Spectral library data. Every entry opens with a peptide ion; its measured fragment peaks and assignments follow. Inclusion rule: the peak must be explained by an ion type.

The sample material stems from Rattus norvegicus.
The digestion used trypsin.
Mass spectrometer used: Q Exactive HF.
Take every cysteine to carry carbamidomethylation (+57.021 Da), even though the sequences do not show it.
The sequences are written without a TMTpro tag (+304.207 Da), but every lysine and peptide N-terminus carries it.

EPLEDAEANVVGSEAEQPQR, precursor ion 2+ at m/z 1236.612
<pre>
175.119 : 3 (y1)
305.214 : 3 (intact tag)
383.203 : 4 (y3-17)
400.230 : 6 (y3)
406.262 : 7 (a1)
434.257 : 41 (b1)
455.213 : 1 (PLED internal)
511.261 : 1 (y4-17)
528.289 : 8 (y4)
531.309 : 2 (b2)
616.398 : 2 (a3)
644.394 : 5 (b3)
655.292 : 1 (PLEDAE internal)
657.331 : 2 (y5)
728.368 : 7 (y6)
745.440 : 1 (a4)
773.436 : 6 (b4)
857.410 : 2 (y7)
888.462 : 13 (b5)
944.443 : 3 (y8)
959.500 : 4 (b6)
1001.464 : 15 (y9)
1060.549 : 1 (a7)
1088.543 : 7 (b7)
1100.533 : 11 (y10)
1159.580 : 4 (b8)
1199.600 : 5 (y11)
1273.621 : 6 (b9)
1296.618 : 1 (y12-17)
1313.643 : 8 (y12)
1372.690 : 7 (b10)
1384.681 : 12 (y13)
1471.759 : 5 (b11)
1513.723 : 5 (y14)
1584.760 : 23 (y15)
1699.787 : 8 (y16)
1828.829 : 5 (y17)
1941.917 : 1 (y18)
1944.930 : 1 (b16)
2021.950 : 2 (y19-17)
2038.967 : 24 (y19)
2472.215 : 100 (parent)
</pre>
Confidence: 0.99

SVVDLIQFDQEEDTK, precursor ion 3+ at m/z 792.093
<pre>
120.081 : 14 (immonium F)
215.103 : 2 (VD internal)
242.150 : 5 (IQ internal)
244.093 : 5 (DQ internal)
258.107 : 6 (QE internal)
263.103 : 3 (FD internal)
305.214 : 5 (intact tag)
373.135 : 2 (DQE internal)
391.161 : 7 (QFD internal)
392.247 : 6 (b1)
451.320 : 26 (y1)
491.315 : 12 (b2)
552.368 : 25 (y2)
590.383 : 14 (b3)
649.384 : 4 (y3-18)
667.395 : 24 (y3)
705.410 : 95 (b4)
778.427 : 7 (y4-18)
796.437 : 27 (y4)
818.494 : 100 (b5)
903.584 : 4 (a6)
907.470 : 6 (y5-18)
925.479 : 16 (y5)
931.578 : 47 (b6)
1031.644 : 2 (a7)
1035.526 : 5 (y6-18)
1036.512 : 7 (y6-17)
1053.537 : 5 (y6)
1059.637 : 18 (b7)
1168.565 : 9 (y7)
1206.708 : 4 (b8)
1315.635 : 7 (y8)
1321.734 : 4 (b9)
1425.671 : 2 (y9-18)
</pre>
Confidence: 0.99

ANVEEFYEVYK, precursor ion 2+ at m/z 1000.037
<pre>
120.081 : 9 (immonium F)
136.076 : 10 (immonium Y)
305.214 : 28 (intact tag)
348.256 : 13 (a1)
376.251 : 40 (b1)
451.320 : 64 (y1)
462.300 : 4 (a2)
490.294 : 37 (b2)
561.368 : 20 (a3)
589.363 : 37 (b3)
614.383 : 77 (y2)
690.411 : 6 (a4)
713.452 : 45 (y3)
718.405 : 47 (b4)
819.451 : 14 (a5)
824.484 : 5 (y4-18)
842.494 : 37 (y4)
847.448 : 75 (b5)
966.521 : 17 (a6)
991.032 : 9 (parent-18^2)
994.516 : 71 (b6)
1005.558 : 39 (y5)
1129.584 : 12 (a7)
1152.626 : 35 (y6)
1157.579 : 41 (b7)
1258.629 : 10 (a8)
1263.659 : 4 (y7-18)
1269.597 : 4 (b8-17)
1281.668 : 22 (y7)
1286.623 : 100 (b8)
1357.696 : 6 (a9)
1385.691 : 61 (b9)
1410.712 : 19 (y8)
1509.779 : 8 (y9)
1520.760 : 4 (a10)
1548.752 : 20 (b10)
1623.823 : 12 (y10)
</pre>
Confidence: 0.99

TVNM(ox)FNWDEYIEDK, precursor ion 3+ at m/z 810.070
<pre>
120.081 : 38 (immonium F)
136.076 : 34 (immonium Y)
159.092 : 35 (immonium W)
245.077 : 7 (DE internal)
301.129 : 7 (NW internal)
302.114 : 8 (WD internal)
305.214 : 19 (intact tag)
406.262 : 15 (b1)
431.155 : 8 (WDE internal)
451.320 : 54 (y1)
505.331 : 25 (b2)
566.347 : 48 (y2)
619.374 : 52 (b3)
677.379 : 17 (y3-18)
695.390 : 100 (y3)
702.412 : 15 (b4-64)
766.409 : 85 (b4)
849.479 : 9 (b5-64)
885.482 : 12 (a5)
913.477 : 39 (b5)
963.523 : 25 (b6-64)
971.535 : 24 (y5)
1010.495 : 8 (b6-17)
1027.520 : 68 (b6)
1100.579 : 9 (y6)
1149.606 : 7 (b7-64)
1213.598 : 21 (b7)
1215.606 : 13 (y7)
1264.628 : 7 (b8-64)
1311.600 : 28 (b8-17)
1328.627 : 8 (b8)
1440.644 : 21 (b9-17)
</pre>
Confidence: 0.99

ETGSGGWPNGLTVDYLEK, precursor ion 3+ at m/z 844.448
<pre>
136.076 : 6 (immonium Y)
159.092 : 16 (immonium W)
173.128 : 3 (TV-28 internal)
184.108 : 2 (PN-28 internal)
201.123 : 2 (TV internal)
212.103 : 11 (PN internal)
269.124 : 21 (PNG internal)
305.214 : 4 (intact tag)
316.150 : 5 (TVD internal)
382.208 : 6 (PNGL internal)
434.257 : 7 (b1)
451.320 : 30 (y1)
483.256 : 3 (PNGLT internal)
535.307 : 4 (b2)
562.351 : 4 (y2-18)
580.362 : 39 (y2)
592.327 : 3 (b3)
693.447 : 26 (y3)
736.380 : 8 (b5)
765.407 : 2 (a6)
775.390 : 2 (b6-18)
793.401 : 51 (b6)
856.510 : 20 (y4)
951.485 : 50 (a7)
953.520 : 2 (y5-18)
961.467 : 4 (b7-18)
971.537 : 31 (y5)
979.480 : 100 (b7)
1070.606 : 11 (y6)
1076.534 : 2 (b8)
1171.653 : 14 (y7)
1190.575 : 5 (b9)
1230.573 : 2 (b10-17)
1247.597 : 24 (b10)
1341.761 : 2 (y9)
1343.659 : 2 (b11-17)
1360.683 : 3 (b11)
1461.726 : 2 (b12)
1534.839 : 2 (y11-18)
1552.856 : 4 (y11)
</pre>
Confidence: 0.99